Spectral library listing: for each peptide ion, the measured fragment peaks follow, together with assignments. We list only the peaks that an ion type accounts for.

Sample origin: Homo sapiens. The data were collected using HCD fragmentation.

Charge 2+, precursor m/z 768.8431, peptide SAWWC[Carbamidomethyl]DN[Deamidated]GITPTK
129.102 | 12 = y1-H2O
130.086 | 5 = y1-NH3
131.081 | 7 = a2
133.043 | 3 = imm(C(cam))
147.113 | 11 = y1
159.092 | 100 = imm(W)
171.113 | 4 = int GI
199.108 | 7 = int TP
230.150 | 3 = y2-H2O
248.160 | 9 = y2
258.124 | 2 = int AW
272.161 | 2 = int GIT
276.065 | 2 = int C[Carbamidomethyl]D
286.141 | 2 = int N[Deamidated]GI
327.202 | 5 = y3-H2O
345.214 | 43 = y3
347.117 | 2 = int WC[Carbamidomethyl]
373.167 | 5 = int WW
387.185 | 2 = int N[Deamidated]GIT
428.251 | 4 = y4-H2O
446.261 | 19 = y4
448.113 | 2 = int C[Carbamidomethyl]DN[Deamidated]G
462.143 | 2 = int WC[Carbamidomethyl]D
531.239 | 2 = b4
616.366 | 18 = y6
731.393 | 12 = y7
846.421 | 10 = y8
988.433 | 2 = y9-H2O
989.433 | 2 = y9-NH3
1006.451 | 14 = y9
1192.534 | 6 = y10
P(correct): 0.99

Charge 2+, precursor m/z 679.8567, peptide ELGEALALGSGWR
102.055 | 19 = a1
159.092 | 8 = imm(W)
175.119 | 12 = y1
185.129 | 7 = int AL
187.071 | 41 = int GE
201.087 | 8 = int EA
215.139 | 71 = a2
225.123 | 21 = b2-H2O
243.134 | 18 = b2
258.108 | 46 = int GEA
300.155 | 10 = b3
371.191 | 10 = int LGEA
411.188 | 19 = b4-H2O
418.219 | 8 = y3
482.225 | 27 = b5-H2O
500.237 | 6 = b5
505.253 | 11 = y4
562.273 | 73 = y5
595.308 | 10 = b6-H2O
675.357 | 58 = y6
746.394 | 100 = y7
859.478 | 60 = y8
930.516 | 51 = y9
1059.553 | 10 = y10
1116.580 | 50 = y11
P(correct): 0.99

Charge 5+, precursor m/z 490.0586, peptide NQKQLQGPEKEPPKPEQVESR
101.070 | 17 = imm(Q)
102.055 | 9 = imm(E)
226.082 | 6 = b2-NH3
226.154 | 13 = int PK
227.102 | 14 = int PE
243.108 | 13 = b2
262.150 | 41 = y2
323.208 | 14 = int PPK
354.177 | 7 = b3-NH3
373.181 | 9 = y3-H2O
389.541 | 18 = y10+++
391.192 | 69 = y3
412.215 | 6 = int GPEK
422.709 | 24 = y7++
482.232 | 11 = b4-NH3
499.260 | 16 = b4
526.770 | 7 = y9-NH3++
535.284 | 24 = y9++
550.618 | 12 = y14+++
569.627 | 44 = y15+++
575.299 | 26 = y10-NH3++
583.810 | 100 = y10++
601.292 | 11 = y5-NH3
618.318 | 9 = y5
639.325 | 11 = y11-H2O++
640.830 | 6 = b11++
692.694 | 7 = y18+++
712.381 | 8 = y12++
747.359 | 8 = y6
827.382 | 6 = y7-NH3
844.412 | 37 = y7
P(correct): 0.99

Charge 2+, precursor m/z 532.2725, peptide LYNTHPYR
110.072 | 18 = imm(H)
112.088 | 1 = imm(R-NH3)
136.077 | 93 = imm(Y)
158.093 | 2 = y1-NH3
175.120 | 34 = y1
188.104 | 2 = int NT-CO
198.090 | 3 = int NT-H2O
216.100 | 5 = int NT
233.130 | 3 = int PY-CO
235.120 | 3 = int HP
249.161 | 71 = a2
261.127 | 5 = int PY
277.156 | 17 = b2
278.116 | 9 = int YN
338.186 | 5 = y2
353.159 | 9 = int NTH
374.172 | 3 = b3-NH3
417.227 | 5 = y3-H2O
418.213 | 13 = y3-NH3
435.238 | 100 = y3
516.226 | 3 = int YNTH
572.297 | 44 = y4
611.299 | 4 = b5-H2O
673.347 | 35 = y5
769.379 | 3 = y6-H2O
770.362 | 17 = y6-NH3
787.389 | 79 = y6
950.463 | 11 = y7
P(correct): 0.99